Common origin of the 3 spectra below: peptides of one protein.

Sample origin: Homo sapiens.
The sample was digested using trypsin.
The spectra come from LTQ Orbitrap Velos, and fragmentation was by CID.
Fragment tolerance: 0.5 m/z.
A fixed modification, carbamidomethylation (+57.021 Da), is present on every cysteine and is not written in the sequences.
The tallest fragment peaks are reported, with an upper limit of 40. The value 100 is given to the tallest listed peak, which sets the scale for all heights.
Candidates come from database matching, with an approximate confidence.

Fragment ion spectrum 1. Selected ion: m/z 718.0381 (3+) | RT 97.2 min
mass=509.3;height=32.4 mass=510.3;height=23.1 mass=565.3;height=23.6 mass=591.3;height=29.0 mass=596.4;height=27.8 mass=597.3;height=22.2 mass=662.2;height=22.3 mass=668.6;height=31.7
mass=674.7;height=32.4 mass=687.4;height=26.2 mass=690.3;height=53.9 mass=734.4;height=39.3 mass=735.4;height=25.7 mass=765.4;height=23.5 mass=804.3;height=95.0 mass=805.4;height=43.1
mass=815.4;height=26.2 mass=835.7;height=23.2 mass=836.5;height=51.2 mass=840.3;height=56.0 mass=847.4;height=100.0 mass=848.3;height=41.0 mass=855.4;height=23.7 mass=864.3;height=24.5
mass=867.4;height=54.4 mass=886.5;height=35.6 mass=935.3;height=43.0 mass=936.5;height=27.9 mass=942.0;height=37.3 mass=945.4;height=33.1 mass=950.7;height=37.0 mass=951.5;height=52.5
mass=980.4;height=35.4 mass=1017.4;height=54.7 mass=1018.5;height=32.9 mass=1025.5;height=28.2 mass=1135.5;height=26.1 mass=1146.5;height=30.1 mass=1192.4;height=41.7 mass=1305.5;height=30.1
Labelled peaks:
847.4  y(7)
804.3  b(7)
1017.4  y(9)
690.3  b(6)
805.4  b(7) isotope
935.3  b(8)
1192.4  b(11)
848.3  y(7) isotope
734.4  y(6)
950.7  b(17)++
886.5  b(16)++
1018.5  y(9) isotope
674.7  y(12)++
509.3  y(9)++
1146.5  y(10)
1305.5  b(12)
591.3  b(5)
1135.5  b(10)
565.3  y(10)-NH3++ or y(10)-H2O++
835.7  b(15)++
Top candidate: ER[+6.0201]VEAVNMAEGIIHDTETK[+4.0251], 99%

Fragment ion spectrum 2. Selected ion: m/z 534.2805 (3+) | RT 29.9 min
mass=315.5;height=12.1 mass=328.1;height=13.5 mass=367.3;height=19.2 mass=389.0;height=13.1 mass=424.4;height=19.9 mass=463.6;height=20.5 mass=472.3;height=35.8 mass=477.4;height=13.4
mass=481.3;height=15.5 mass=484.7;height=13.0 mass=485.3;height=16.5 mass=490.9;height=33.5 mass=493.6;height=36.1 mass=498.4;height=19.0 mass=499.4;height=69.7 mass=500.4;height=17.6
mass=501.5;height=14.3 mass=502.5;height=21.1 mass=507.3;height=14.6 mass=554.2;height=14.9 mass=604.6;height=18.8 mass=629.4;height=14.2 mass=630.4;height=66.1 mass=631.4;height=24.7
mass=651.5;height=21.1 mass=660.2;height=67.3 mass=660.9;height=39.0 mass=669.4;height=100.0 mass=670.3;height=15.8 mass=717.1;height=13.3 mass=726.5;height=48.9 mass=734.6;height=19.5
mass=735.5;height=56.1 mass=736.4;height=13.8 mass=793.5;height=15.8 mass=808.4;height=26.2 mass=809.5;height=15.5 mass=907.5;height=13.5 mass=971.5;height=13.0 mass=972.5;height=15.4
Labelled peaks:
669.4  y(12)++
630.4  y(6)
735.5  y(13)++
490.9  y(13)+++
808.4  b(7)
631.4  y(6) isotope
793.5  y(7)
809.5  b(7) isotope
554.2  y(10)++
907.5  y(8)
477.4  b(8)-H2O++ or b(4)-NH3
717.1  b(13)-H2O++
971.5  b(8)
Top candidate: MK[+4.0251]ETAENYLGHTAK[+4.0251], 99%

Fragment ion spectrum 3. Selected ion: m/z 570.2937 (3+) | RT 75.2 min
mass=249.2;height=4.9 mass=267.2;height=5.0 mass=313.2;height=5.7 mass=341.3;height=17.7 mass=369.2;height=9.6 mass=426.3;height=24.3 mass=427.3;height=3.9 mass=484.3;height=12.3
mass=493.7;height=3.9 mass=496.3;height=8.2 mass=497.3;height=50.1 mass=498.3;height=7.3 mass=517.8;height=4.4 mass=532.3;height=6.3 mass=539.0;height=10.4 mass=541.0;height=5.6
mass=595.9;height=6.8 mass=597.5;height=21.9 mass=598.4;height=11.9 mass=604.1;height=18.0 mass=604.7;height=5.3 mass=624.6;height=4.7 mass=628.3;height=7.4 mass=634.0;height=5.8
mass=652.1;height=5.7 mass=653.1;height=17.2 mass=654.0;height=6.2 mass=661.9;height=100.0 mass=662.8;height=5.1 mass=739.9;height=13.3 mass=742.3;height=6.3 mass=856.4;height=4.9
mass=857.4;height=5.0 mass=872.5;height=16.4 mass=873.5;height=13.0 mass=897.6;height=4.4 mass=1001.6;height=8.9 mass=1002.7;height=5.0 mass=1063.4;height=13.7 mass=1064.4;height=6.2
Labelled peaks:
661.9  y(11)++
497.3  y(4)
426.3  y(3)
604.1  y(10)++
653.1  y(11)-H2O++ or y(11)-NH3++
739.9  y(13)++
484.3  b(9)++ or b(5)-H2O
539.0  y(9)-H2O++
369.2  b(4)-H2O
628.3  y(5)
498.3  y(4) isotope
532.3  b(10)-H2O++
742.3  y(6)
313.2  y(2)
857.4  y(7)
249.2  y(4)++
427.3  y(3) isotope
493.7  y(13)+++
Top candidate: ETGVDLTK[+8.0142]DNMALQR[+10.0083], 99%

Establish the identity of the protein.
Stress-70 protein, mitochondrial (HSPA9, P38646).

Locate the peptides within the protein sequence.
MKETAENYLGHTAK (174-187), ETGVDLTKDNMALQR (293-307), ERVEAVNMAEGIIHDTETK (577-595).

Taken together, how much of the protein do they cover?
7% (48 of 679 residues).